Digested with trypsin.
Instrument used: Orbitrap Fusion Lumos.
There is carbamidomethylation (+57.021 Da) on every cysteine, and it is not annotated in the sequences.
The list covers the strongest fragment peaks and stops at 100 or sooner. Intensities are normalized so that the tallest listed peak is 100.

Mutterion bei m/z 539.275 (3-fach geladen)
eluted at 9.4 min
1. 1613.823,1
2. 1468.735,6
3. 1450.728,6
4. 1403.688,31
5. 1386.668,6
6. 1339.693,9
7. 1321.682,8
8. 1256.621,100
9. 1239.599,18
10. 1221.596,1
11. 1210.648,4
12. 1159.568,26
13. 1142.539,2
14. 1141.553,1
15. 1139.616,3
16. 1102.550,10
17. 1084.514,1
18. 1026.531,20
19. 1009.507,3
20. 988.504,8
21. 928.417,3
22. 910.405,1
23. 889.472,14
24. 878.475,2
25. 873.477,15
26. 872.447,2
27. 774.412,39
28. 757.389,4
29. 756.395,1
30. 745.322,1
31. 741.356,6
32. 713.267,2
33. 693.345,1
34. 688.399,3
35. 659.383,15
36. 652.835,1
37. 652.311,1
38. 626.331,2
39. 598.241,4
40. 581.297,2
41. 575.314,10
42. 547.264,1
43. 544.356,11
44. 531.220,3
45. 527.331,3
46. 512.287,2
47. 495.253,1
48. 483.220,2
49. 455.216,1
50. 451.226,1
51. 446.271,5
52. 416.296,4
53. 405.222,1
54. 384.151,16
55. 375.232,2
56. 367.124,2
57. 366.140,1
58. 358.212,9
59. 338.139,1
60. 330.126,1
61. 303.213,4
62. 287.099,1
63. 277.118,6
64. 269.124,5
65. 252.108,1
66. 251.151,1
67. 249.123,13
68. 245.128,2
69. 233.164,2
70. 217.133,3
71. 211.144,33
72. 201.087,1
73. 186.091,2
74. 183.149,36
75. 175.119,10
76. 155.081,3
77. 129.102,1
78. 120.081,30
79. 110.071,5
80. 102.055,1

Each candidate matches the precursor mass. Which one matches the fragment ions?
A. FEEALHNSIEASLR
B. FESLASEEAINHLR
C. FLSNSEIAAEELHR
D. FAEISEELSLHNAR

FEEALHNSIEASLR, labeled A. How many b and y ions does each candidate match? 13 for A, 4 for B, 2 for C and 3 for D.

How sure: firm
Peak identities: {"y1": 175.119, "y3": 375.232, "y4": 446.271, "y5": 575.314, "y6": 688.399, "y8": 889.472, "y9": 1026.531, "y10": 1139.616, "y11": 1210.648, "y12": 1339.693, "y13": 1468.735, "b2": 277.118, "b8": 928.417, "y3-NH3": 358.212, "y8-NH3": 872.447, "y9-NH3": 1009.507, "y12-H2O": 1321.682, "y13-H2O": 1450.728, "b8-H2O": 910.405, "a2": 249.123, "int. EEA": 330.126, "int. EALH": 451.226, "E immonium": 102.055, "H immonium": 110.071, "F immonium": 120.081}